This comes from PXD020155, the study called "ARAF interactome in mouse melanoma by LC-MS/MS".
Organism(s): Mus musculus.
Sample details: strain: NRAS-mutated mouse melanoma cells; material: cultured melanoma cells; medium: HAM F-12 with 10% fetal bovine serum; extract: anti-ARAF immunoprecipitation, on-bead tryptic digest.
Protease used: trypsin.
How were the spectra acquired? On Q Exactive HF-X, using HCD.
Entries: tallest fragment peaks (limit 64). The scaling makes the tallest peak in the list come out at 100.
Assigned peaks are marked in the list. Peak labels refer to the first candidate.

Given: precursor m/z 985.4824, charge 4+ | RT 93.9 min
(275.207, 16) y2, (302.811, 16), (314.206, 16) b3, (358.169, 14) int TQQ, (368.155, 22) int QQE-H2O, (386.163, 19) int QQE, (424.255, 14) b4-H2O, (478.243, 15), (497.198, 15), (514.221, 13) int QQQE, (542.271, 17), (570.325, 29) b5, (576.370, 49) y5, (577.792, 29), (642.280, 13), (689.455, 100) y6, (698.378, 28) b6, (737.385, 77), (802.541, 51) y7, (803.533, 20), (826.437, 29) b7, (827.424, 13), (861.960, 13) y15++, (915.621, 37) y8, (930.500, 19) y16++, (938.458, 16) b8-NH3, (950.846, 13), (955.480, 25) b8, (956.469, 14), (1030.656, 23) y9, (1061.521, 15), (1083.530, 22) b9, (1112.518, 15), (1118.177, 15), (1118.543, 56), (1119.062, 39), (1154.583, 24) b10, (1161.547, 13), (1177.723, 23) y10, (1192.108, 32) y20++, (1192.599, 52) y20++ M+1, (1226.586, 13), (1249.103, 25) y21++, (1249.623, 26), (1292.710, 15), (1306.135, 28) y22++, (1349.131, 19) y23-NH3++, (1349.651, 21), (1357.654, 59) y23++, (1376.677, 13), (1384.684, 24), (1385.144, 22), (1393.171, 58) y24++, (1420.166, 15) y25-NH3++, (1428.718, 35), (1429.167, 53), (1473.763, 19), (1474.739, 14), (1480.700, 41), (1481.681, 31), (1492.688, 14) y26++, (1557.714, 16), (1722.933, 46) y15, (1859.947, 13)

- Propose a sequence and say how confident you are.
  VLTQQQQEQAACNNFNFDHPDAFDFDLIISTLKK (0.99)

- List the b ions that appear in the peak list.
  b3, b5, b6, b7, b8, b9 and b10.

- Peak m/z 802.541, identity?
  The peak at m/z 802.541 is assigned to y7, which represents the last 7 residues (IISTLKK), charge 1+.

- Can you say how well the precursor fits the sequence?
  That is an error of +1.5 ppm, since the calculated m/z is 985.4809.

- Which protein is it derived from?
  Uridine-cytidine kinase-like 1 (Uckl1, Q91YL3), residues 138 to 171.